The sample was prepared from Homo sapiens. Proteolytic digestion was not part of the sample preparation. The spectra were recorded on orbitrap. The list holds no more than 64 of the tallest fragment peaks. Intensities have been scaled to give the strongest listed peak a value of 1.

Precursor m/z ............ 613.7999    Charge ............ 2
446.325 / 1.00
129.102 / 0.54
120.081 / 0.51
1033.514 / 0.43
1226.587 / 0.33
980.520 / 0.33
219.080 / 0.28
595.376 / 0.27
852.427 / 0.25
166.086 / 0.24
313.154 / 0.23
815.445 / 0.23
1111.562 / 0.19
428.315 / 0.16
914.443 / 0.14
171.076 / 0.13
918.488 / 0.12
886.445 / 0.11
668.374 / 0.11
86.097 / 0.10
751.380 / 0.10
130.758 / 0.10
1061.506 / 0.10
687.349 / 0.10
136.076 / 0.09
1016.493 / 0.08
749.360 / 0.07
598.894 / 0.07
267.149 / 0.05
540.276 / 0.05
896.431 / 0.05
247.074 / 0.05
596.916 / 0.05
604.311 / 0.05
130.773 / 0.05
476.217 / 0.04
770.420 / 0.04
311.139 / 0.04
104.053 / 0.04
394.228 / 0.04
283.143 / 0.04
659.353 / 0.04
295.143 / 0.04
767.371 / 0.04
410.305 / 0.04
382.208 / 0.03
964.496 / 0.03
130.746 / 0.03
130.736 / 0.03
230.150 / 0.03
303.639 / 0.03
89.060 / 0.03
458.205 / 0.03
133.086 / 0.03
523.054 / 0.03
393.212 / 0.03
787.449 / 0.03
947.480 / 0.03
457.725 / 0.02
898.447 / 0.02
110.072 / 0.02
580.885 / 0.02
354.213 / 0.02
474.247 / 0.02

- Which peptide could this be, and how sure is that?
  - DMKTKYFFF - confident

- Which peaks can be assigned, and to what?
  166.086 [y1] | 313.154 [y2] | 751.380 [y5] | 852.427 [y6] | 980.520 [y7] | 1111.562 [y8] | 247.074 [b2] | 476.217 [b4] | 604.311 [b5] | 767.371 [b6] | 914.443 [b7] | 457.725 [b7 2+] | 1061.506 [b8] | 295.143 [y2-H2O] | 458.205 [b4-H2O] | 749.360 [b6-H2O] | 896.431 [b7-H2O] | 219.080 [a2] | 886.445 [a7] | 1033.514 [a8] | 1226.587 [p] | 393.212 [int TKY] | 104.053 [Imm-M] | 120.081 [Imm-F] | 136.076 [Imm-Y]

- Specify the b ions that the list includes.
  b2, b4, b5, b6, b7 and b8.